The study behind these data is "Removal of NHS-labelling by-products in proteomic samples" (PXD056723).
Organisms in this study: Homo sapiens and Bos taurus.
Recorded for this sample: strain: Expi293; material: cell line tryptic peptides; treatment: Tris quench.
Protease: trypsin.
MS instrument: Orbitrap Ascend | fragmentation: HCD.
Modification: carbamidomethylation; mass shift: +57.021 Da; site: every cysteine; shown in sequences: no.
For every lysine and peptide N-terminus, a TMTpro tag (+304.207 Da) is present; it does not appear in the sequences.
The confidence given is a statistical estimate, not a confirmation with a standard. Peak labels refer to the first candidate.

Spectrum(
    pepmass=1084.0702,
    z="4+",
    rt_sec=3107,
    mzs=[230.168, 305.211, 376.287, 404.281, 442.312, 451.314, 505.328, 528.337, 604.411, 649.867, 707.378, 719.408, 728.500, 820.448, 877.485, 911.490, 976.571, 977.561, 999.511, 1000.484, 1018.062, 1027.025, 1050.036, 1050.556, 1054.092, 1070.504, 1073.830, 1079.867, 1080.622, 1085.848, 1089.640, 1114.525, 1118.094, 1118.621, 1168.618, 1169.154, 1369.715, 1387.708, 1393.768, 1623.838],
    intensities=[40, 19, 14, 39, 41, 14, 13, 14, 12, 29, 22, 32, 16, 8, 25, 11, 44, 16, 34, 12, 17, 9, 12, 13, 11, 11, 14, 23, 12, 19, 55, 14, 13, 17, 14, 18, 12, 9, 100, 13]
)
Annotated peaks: 451.31 [y1+], 442.31 [y2++], 528.34 [y4++], 999.51 [y13++], 1050.04 [y14++], 404.28 [b1+], 505.33 [b2+], 877.49 [b6+], 1089.64 [b8+], 376.29 [a1+], 305.21 [tag ion]
Match: VTVDTGVIPASEEKAETPTAAEDDNEGDKK (90%)
Modified residues: only the fixed ones; Chemical formula: C161[13C]28H310N38[15N]8O67; Calculated monoisotopic mass: 4332.2967 Da; Error: -10.4 ppm; Intensity explained: 32%; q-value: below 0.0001; From protein: Eukaryotic translation initiation factor 5B (EIF5B, O60841); Position in protein: 285-314; Organism: Homo sapiens; Observed mass: 4332.252 Da